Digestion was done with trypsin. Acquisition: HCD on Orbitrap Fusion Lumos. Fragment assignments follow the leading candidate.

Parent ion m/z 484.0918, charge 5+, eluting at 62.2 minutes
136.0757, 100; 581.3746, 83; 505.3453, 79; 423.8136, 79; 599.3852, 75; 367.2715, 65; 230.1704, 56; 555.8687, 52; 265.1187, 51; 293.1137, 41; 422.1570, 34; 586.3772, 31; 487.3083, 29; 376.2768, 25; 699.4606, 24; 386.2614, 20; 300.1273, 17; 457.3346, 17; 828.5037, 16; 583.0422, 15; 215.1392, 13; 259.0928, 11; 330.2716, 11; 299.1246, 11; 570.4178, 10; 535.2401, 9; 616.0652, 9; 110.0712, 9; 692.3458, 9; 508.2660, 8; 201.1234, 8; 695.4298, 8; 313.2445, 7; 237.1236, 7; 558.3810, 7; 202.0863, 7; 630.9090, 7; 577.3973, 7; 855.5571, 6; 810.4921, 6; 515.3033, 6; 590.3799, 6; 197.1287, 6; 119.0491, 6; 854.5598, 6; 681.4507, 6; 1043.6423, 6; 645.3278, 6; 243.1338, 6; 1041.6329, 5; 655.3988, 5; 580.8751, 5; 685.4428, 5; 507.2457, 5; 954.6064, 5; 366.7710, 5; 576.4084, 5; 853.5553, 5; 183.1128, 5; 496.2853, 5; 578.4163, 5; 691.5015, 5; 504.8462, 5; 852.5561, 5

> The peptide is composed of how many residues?
Residue count: 14.

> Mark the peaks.
376.28: y1
367.27: y2++
423.81: y3++
505.35: y4++
555.87: y5++
599.39: y6++
293.11: b2
422.16: b3
535.24: b4
496.29: b6++
590.38: y6-H2O++
265.12: a2
507.25: a4
215.14: internal EI-CO
243.13: internal EI
259.09: internal EE
457.33: internal VK[TMT6plex]
487.31: internal K[TMT6plex]E
570.42: internal IVK[TMT6plex]
586.38: internal VK[TMT6plex]E
685.44: internal VK[TMT6plex]EV
699.46: internal EIVK[TMT6plex]
136.08: imm Y
230.17: cleaved tag

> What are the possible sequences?
YEEIVK[TMT6plex]EVSTYIK[TMT6plex]K[TMT6plex] - confident

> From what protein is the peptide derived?
Elongation factor 1-alpha 1 (EEF1A1, P68104), residues 167 to 180; number of other genes with the same peptide: 1.

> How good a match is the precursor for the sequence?
From the calculated m/z, 484.0919, an error of -0.3 ppm follows.

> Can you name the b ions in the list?
b2, b3, b4 and b6.

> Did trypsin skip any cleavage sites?
2, located after K6 and K13.